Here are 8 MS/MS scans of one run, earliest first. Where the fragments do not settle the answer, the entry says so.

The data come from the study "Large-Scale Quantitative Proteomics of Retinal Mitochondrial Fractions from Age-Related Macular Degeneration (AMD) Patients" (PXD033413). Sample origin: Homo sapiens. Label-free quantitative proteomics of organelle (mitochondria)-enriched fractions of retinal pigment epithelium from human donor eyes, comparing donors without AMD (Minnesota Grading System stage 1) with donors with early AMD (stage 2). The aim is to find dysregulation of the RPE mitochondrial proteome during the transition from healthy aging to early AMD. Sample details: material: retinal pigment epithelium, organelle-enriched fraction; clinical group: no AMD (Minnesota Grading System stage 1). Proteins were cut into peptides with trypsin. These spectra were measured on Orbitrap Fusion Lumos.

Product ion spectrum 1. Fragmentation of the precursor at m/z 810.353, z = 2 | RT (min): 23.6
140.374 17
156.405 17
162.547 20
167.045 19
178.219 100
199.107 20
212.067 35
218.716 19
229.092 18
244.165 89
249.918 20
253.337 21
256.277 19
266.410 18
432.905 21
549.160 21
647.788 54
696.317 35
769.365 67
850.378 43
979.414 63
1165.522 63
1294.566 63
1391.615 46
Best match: NNPESVEENTTEEK
Assignment confidence: 90%
Protein match: Serine/threonine-protein kinase 33 (STK33, Q9BYT3)
Fragment annotation:
ion	m/z
b2-NH3+	212.07
b2+	229.09
y11++	647.79
y12++	696.32
y7+	850.38
y8+	979.41
y10+	1165.52
y11+	1294.57
y12+	1391.62

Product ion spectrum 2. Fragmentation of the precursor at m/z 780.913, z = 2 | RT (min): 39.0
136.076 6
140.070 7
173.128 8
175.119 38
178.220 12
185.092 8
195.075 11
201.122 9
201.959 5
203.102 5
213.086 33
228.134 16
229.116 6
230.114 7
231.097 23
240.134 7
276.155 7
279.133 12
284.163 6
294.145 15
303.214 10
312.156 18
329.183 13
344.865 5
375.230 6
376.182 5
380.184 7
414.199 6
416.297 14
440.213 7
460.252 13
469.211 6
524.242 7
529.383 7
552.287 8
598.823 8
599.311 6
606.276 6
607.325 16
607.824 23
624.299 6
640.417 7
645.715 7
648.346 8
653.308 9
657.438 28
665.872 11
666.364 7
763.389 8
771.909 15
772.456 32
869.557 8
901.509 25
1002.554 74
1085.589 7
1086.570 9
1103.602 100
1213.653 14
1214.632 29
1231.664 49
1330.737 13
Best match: ETVQTTEDQILKR
Assignment confidence: 99%
Protein match: Vinculin (VCL, P18206)
Fragment annotation:
ion	m/z
internal TV-CO	173.13
y1+	175.12
internal TV	201.12
a2+	203.10
b2-H2O+	213.09
internal VQ	228.13
internal QT	230.11
b2+	231.10
y2+	303.21
b3-H2O+	312.16
internal TVQ	329.18
y3+	416.30
b4-H2O+	440.21
y4+	529.38
y10-H2O++	607.33
y10-NH3++	607.82
y5-NH3+	640.42
y5+	657.44
y11++	665.87
precursor-H2O++	771.91
y6+	772.46
y7+	901.51
y8+	1002.55
y9-H2O+	1085.59
y9-NH3+	1086.57
y9+	1103.60
y10-H2O+	1213.65
y10-NH3+	1214.63
y10+	1231.66
y11+	1330.74

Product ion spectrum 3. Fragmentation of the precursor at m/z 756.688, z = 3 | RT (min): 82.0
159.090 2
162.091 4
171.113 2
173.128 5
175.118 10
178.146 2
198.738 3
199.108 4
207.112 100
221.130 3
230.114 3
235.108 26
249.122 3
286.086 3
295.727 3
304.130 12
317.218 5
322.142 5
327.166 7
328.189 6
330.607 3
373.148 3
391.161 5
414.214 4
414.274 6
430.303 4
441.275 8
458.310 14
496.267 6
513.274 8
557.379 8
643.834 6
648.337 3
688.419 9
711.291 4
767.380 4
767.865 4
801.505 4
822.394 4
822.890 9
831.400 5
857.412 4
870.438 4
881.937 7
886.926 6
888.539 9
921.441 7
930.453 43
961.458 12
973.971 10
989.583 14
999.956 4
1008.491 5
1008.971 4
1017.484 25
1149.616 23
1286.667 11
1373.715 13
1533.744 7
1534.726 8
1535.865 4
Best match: SFSSPTQC(cam)SHC(cam)TSLMVGLIR
Assignment confidence: 99%
Protein match: Serine/threonine-protein kinase MRCK beta (CDC42BPB, Q9Y5S2)
Fragment annotation:
ion	m/z
internal GL	171.11
y1+	175.12
internal PT	199.11
a2+	207.11
internal TQ	230.11
b2+	235.11
b3-H2O+	304.13
b3+	322.14
internal PTQ	327.17
b4-H2O+	391.16
y4-NH3+	441.28
y4+	458.31
y5+	557.38
y11++	643.83
y6+	688.42
internal PTQC(cam)SH	711.29
y13++	767.38
y7+	801.51
y14-H2O++	822.39
y14-NH3++	822.89
y14++	831.40
y15++	881.94
y8+	888.54
y16-H2O++	921.44
y16++	930.45
y17++	973.97
y9+	989.58
y18-H2O++	1008.49
y18-NH3++	1008.97
y18++	1017.48
y10+	1149.62
y11+	1286.67
y12+	1373.72
y13+	1533.74

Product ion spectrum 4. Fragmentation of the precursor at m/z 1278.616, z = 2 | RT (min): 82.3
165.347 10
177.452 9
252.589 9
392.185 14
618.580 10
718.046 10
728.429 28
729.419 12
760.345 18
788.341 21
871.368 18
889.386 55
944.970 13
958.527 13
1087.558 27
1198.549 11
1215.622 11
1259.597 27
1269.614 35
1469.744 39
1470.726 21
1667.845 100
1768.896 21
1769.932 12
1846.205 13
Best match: LYDMQHTPTPIGDETEPTIIER
Assignment confidence: 90%
Protein match: GATOR2 complex protein MIOS (MIOS, Q9NXC5)
Fragment annotation:
ion	m/z
b3+	392.19
y6+	728.43
a6+	760.35
b6+	788.34
b7-H2O+	871.37
b7+	889.39
y17-NH3++	944.97
y8+	958.53
y9+	1087.56
y11+	1259.60
precursor-H2O++	1269.61
y13+	1469.74
y15+	1667.85
y16+	1768.90

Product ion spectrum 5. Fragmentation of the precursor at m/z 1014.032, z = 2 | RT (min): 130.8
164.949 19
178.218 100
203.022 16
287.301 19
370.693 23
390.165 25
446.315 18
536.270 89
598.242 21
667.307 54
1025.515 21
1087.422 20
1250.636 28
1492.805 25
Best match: NMGAHSVVLDLLQIPYEK
Assignment confidence: 60%
Fragment annotation:
ion	m/z
internal PYE	390.17
y4+	536.27
b6+	598.24
b12+	1250.64

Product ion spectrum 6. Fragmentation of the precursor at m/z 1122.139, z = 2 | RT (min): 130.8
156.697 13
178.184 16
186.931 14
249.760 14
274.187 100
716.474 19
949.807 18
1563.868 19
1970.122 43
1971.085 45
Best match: VLLPTRPAPPTVEQILEDVR
Assignment confidence: 60%
Fragment annotation:
ion	m/z
y2+	274.19
y14+	1563.87
b18+	1970.12

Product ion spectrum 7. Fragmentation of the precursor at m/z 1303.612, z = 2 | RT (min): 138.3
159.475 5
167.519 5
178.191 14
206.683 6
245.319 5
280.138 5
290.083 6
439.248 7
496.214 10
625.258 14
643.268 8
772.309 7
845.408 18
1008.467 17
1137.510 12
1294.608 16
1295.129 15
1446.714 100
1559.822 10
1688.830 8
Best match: QFGPTEEEEIPVLEYPMQQWR
Assignment confidence: 90%
Protein match: Peroxisomal acyl-coenzyme A oxidase 3 (ACOX3, O15254)
Fragment annotation:
ion	m/z
b6-NH3+	643.27
b7-NH3+	772.31
y6+	845.41
y7+	1008.47
y8+	1137.51
precursor-H2O++	1294.61
y11+	1446.71
y13+	1688.83

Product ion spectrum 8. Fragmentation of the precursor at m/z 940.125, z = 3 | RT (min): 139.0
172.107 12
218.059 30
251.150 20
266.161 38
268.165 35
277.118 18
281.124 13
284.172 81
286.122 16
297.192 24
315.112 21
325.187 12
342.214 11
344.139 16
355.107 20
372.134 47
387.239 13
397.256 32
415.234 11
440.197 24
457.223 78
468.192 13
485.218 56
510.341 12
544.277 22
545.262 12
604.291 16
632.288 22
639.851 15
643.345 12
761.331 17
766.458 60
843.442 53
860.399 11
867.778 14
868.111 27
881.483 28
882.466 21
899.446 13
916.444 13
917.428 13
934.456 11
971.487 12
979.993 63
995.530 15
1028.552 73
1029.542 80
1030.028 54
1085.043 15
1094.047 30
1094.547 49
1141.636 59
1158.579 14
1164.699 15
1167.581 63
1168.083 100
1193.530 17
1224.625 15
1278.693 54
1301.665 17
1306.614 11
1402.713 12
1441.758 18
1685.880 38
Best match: C(cam)GPGLFEVGSEPFYHLFDGQALLHK
Assignment confidence: 99%
Protein match: Retinoid isomerohydrolase (RPE65, Q16518)
Fragment annotation:
ion	m/z
b2+	218.06
internal HL	251.15
y2-H2O+	266.16
internal PGL	268.17
internal FE	277.12
y2+	284.17
b3+	315.11
internal GPGL	325.19
a4+	344.14
b4+	372.13
y3+	397.26
internal PGLF	415.23
a5+	457.22
b5+	485.22
y4+	510.34
internal PGLFE	544.28
a6+	604.29
b6+	632.29
y11++	639.85
internal PGLFEV	643.35
b7+	761.33
y7+	766.46
y14++	843.44
b8+	860.40
y23+++	867.78
y23+++ iso1	868.11
y8+	881.48
y15-NH3++	899.45
precursor-NH3+++	934.46
y17-NH3++	971.49
y17++	979.99
y9+	1028.55
y19-H2O++	1085.04
y19++	1094.05
y19++ iso1	1094.55
y10+	1141.64
y20-H2O++	1158.58
y20++	1167.58
y20++ iso1	1168.08
y11+	1278.69
y12+	1441.76
y14+	1685.88